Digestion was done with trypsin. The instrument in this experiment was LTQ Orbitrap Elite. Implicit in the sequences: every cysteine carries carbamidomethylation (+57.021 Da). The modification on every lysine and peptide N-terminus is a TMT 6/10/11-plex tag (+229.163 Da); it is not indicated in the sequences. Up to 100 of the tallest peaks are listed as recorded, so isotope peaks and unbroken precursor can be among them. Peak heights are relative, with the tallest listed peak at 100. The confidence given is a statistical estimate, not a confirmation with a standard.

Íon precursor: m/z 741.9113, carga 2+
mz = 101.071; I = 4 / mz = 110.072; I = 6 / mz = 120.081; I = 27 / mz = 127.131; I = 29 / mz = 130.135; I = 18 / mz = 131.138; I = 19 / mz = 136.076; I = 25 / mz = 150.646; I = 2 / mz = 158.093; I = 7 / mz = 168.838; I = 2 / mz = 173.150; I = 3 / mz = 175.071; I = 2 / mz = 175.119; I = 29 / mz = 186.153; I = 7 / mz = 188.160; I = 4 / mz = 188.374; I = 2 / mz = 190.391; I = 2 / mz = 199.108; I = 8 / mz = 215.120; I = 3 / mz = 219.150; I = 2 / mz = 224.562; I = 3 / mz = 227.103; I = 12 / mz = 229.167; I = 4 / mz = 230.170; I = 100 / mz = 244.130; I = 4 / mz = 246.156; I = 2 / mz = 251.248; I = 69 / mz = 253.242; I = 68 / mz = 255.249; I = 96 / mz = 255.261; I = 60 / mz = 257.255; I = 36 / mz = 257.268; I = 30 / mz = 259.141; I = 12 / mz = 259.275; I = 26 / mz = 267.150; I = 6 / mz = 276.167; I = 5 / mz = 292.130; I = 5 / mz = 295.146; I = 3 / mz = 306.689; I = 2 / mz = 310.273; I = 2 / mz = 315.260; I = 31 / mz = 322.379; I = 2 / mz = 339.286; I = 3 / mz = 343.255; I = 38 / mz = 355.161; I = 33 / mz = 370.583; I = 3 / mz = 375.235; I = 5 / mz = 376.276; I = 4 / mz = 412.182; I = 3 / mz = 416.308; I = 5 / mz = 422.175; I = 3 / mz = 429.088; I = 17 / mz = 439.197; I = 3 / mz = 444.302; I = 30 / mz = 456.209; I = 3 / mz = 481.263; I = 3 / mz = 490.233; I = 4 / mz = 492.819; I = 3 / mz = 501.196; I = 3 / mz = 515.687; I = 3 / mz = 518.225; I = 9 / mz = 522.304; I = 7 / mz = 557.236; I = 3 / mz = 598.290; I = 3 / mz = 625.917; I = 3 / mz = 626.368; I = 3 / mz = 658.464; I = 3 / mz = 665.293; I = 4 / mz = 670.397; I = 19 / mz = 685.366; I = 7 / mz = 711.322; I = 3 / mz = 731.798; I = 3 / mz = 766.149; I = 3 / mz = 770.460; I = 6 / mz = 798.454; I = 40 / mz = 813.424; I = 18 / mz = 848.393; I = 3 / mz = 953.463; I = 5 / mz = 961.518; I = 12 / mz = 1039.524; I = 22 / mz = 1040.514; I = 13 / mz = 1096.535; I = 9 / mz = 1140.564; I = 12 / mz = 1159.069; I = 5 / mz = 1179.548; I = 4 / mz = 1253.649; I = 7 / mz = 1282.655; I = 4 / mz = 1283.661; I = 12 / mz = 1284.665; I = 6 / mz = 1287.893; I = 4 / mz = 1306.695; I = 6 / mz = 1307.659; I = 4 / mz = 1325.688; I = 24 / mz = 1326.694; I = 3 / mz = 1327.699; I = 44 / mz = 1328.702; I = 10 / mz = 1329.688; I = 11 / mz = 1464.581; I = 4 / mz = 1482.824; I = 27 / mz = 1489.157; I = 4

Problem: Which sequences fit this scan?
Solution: LTPEQYFVTR (firm)

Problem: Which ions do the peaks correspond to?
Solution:
* 101.071 = imm Q
* 120.081 = imm F
* 127.131 = tag reporter
* 130.135 = tag reporter
* 131.138 = tag reporter
* 136.076 = imm Y
* 158.093 = y1-NH3
* 175.119 = y1
* 230.170 = tag ion
* 259.141 = y2-NH3
* 276.167 = y2
* 315.260 = a1
* 343.255 = b1
* 355.161 = internal-PEQ
* 375.235 = y3
* 416.308 = a2
* 439.197 = internal-QYF
* 444.302 = b2
* 456.209 = internal-TPEQ
* 518.225 = internal-PEQY
* 522.304 = y4
* 665.293 = internal-PEQYF
* 670.397 = b4
* 685.366 = y5
* 770.460 = a5
* 798.454 = b5
* 813.424 = y6
* 961.518 = b6
* 1039.524 = y8
* 1140.564 = y9
* 1482.824 = p

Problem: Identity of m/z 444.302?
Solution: The identity of the m/z 444.302 peak is b2: the first 2 residues (LT), charge 1+.

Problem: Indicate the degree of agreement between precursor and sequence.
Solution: A theoretical m/z of 741.9113 puts the error at 0.0 ppm.

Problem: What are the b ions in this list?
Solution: b1, b2, b4, b5 and b6.